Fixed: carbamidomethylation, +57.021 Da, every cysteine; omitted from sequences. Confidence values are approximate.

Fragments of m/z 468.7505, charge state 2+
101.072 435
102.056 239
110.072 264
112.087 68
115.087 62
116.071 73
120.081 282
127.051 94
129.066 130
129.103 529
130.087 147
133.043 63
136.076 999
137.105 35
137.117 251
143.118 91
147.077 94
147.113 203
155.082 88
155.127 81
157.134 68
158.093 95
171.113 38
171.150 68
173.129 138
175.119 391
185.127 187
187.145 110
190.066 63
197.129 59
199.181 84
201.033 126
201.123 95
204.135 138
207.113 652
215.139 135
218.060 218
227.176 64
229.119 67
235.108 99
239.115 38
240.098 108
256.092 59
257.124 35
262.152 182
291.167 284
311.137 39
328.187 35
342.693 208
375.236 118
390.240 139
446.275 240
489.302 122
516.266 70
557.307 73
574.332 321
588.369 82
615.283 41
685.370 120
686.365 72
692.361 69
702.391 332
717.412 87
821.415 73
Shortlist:
1. AYQQALSR | confident, 99%
Modifications: none; Matched intensity: 43%; Cleavages seen: 6 of 7; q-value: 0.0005; Protein: Perilipin-2 (PLIN2, Q99541); Residues the ladder does not order: A1-Y2
Annotation: 175.119 (y1+ +R) | 262.152 (y2+ +S) | 375.236 (y3+ +L) | 446.275 (y4+ +A) | 574.332 (y5+ +Q) | 702.391 (y6+ +Q) | 235.108 (b2+ +AY) | 158.093 (y1-NH3+) | 557.307 (y5-NH3+) | 685.370 (y6-NH3+) | 342.693 (y6-H2O++) | 207.113 (a2+) | 101.072 (immonium Q) | 112.087 (immonium R-NH3) | 136.076 (immonium Y)

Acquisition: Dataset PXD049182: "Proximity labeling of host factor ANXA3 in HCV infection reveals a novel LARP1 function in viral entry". The study looks for host proteins near annexin A3 (ANXA3) in hepatitis C virus-infected hepatoma cells, using BioID2 proximity labeling with SILAC quantification. ANXA3-BioID2 or BioID2-only cells, HCV-infected or uninfected, were biotin-labeled. Sample conditions: organism: Homo sapiens; hepatitis C virus; strain: Huh7.5; material: cell lysate streptavidin pull-down; extract: biotinylated proteins, streptavidin enrichment, in-gel trypsin digest. Proteolytic enzyme: trypsin. Mass spectrometer: Q Exactive. Fragmentation method: HCD.